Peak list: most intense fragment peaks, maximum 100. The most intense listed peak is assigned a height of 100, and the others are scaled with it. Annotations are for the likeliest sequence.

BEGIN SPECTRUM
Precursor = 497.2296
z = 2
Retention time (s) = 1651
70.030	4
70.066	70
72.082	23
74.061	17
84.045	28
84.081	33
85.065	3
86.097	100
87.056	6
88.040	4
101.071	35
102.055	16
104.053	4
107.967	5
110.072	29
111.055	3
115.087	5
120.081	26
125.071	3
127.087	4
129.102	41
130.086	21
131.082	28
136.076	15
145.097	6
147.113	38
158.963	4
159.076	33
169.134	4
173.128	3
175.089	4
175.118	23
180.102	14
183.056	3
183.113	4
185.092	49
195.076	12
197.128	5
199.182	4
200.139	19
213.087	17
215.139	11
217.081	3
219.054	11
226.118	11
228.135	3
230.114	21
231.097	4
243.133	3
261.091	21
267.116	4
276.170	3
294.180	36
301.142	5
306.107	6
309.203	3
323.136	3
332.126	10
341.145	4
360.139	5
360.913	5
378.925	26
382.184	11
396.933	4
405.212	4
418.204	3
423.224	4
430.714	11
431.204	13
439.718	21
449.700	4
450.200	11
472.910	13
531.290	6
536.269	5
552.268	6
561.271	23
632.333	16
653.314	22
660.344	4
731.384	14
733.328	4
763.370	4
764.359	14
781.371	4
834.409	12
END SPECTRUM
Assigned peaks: {"y_1 +K": 147.113, "y_2 +F": 294.180, "y_3 +E": 423.224, "y_4 +E": 552.268, "y_5 +T": 653.314, "y_6 +Q": 781.371, "y_7^2+ +P": 439.718, "b_2 +DP": 213.087, "b_3 +Q": 341.145, "y_1-H2O": 129.102, "y_1-NH3": 130.086, "y_2-H2O": 276.170, "y_3-H2O": 405.212, "y_6-H2O^2+": 382.184, "y_7-H2O^2+": 430.714, "y_7-NH3^2+": 431.204, "b_2-H2O": 195.076, "b_3-H2O": 323.136, "a_1": 88.040, "a_2": 185.092, "internal TEE": 360.139, "imm. P": 70.066, "imm. T": 74.061, "imm. E-H2O": 84.045, "imm. K-NH3": 84.081, "imm. Q": 101.071, "imm. E": 102.055, "imm. F": 120.081}
Match: DPQTEEFK (confidence 99%)
Chemical formula: C43H64N10O17; Calculated monoisotopic mass: 992.4451 Da; Matched intensity: 46%; Bond coverage: 7 of 7; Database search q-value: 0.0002; Protein match: 17S U2 SnRNP complex component HTATSF1 (HTATSF1, O43719); Protein positions: 162-169; Organism: Homo sapiens

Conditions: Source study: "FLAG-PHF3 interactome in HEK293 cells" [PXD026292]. The sample was taken from Homo sapiens. Experimental condition: strain: HEK293T; material: cells (anti-FLAG immunoprecipitate); time: 48 h after transfection; extract: glycine eluate, trypsin digest. Peptides were produced with trypsin as the protease. These are HCD spectra acquired on Q Exactive.